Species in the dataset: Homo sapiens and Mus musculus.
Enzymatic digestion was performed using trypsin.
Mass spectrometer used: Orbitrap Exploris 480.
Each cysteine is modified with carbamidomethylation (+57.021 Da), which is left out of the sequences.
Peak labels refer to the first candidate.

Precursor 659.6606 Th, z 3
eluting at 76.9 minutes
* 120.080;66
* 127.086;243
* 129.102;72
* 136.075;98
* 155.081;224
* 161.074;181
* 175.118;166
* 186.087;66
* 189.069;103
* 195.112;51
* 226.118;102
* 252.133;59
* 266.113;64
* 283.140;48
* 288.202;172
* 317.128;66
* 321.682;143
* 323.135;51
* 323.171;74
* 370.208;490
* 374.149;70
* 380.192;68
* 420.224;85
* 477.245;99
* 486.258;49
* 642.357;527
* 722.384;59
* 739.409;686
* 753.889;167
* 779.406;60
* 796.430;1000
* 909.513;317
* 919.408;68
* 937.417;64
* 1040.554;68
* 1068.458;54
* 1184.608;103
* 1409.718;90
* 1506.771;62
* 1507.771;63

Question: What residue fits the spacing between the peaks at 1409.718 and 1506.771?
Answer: A gap of 97.053 fits proline (P), residue mass 97.053.

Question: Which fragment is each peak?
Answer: 127.086 internal GP-28, 155.081 internal GP, 161.074 a_2, 175.118 y_1, 186.087 internal QG, 189.069 b_2, 195.112 internal PP, 226.118 internal PQ, 252.133 internal GPP, 283.140 internal QGP, 288.202 y_2, 317.128 b_3, 321.682 y_5^2, 323.171 internal PPQ, 370.208 y_6^2, 374.149 b_4, 380.192 internal QGPP, 420.224 internal PPPQ, 477.245 internal PPPQG, 642.357 y_5, 722.384 y_6-17, 739.409 y_6, 753.889 y_14^2, 779.406 y_7-17, 796.430 y_7, 909.513 y_8, 919.408 b_10-18, 937.417 b_10, 1040.554 y_9, 1068.458 b_11, 1184.608 y_11, 1409.718 y_13, 1506.771 y_14, 1507.771 y_14 M+1

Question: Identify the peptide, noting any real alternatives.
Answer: GMQGPPPQGSMLGPPQELR
Match probability: 0.99

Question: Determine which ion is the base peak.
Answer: The peak at m/z 796.430 belongs to y_7, i.e. the last 7 residues (GPPQELR), charge 1+.

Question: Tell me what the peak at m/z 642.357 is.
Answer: m/z 642.357 is due to y_5, that is, the last 5 residues (PQELR), charge 1+.

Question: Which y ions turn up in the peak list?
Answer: y1, y2, y5, y6, y7, y8, y9, y11, y13 and y14.